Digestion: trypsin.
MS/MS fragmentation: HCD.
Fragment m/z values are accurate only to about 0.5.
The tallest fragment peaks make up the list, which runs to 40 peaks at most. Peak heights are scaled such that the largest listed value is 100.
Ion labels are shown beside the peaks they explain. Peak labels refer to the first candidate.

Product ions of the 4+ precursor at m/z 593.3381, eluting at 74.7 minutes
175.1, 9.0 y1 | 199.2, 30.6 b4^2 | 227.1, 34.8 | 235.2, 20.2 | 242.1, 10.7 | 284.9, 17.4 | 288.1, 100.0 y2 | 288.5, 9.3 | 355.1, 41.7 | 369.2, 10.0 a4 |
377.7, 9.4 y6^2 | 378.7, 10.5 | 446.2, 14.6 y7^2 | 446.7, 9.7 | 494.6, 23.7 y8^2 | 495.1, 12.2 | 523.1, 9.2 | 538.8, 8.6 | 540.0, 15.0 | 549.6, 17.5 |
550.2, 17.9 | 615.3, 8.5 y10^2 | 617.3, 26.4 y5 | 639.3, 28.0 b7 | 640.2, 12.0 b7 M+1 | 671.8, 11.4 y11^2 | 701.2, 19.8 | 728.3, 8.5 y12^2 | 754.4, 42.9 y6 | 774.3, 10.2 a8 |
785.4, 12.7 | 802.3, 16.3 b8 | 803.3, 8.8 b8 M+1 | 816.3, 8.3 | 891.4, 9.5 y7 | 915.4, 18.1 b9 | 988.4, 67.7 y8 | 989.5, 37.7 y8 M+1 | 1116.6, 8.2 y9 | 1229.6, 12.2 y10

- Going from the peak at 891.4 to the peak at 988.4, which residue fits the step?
  It works out to 97.0, which fits proline (P) (residue mass 97.1).

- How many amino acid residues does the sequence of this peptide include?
  21 amino acid residues.

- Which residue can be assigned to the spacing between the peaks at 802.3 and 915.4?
  The residue matching the gap of 113.1 is leucine or isoleucine (L/I), residue mass 113.1.

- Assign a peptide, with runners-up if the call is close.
  - VPLSANGYLLLIQPHHTLDLR	99%

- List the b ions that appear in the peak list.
  b4, b7, b8 and b9.